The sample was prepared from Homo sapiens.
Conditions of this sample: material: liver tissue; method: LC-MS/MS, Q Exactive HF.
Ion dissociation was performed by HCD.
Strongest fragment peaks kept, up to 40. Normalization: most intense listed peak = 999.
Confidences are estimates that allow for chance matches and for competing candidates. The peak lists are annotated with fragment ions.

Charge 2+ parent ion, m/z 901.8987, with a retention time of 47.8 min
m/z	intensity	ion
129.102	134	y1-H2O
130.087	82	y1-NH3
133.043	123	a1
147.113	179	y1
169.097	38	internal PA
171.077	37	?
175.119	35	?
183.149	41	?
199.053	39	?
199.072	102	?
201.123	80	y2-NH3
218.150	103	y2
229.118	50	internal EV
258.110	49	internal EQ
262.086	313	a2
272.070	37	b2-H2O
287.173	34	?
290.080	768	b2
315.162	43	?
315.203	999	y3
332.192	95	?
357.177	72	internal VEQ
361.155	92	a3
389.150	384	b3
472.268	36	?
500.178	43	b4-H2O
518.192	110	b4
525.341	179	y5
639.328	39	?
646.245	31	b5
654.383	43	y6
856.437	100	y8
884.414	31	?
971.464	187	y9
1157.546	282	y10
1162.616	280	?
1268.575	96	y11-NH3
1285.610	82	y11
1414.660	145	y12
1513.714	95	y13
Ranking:
#1 C[+57.0215]EVEQWDSDEPIPAK, 99%
Mods: carbamidomethylation on C1
Calculated mass: 1801.7829 Da
Precursor error: -0.0 ppm
Intensity explained: 86%
Protein: Glyoxylate reductase/hydroxypyruvate reductase (GRHPR, Q9UBQ7)
Organism: Homo sapiens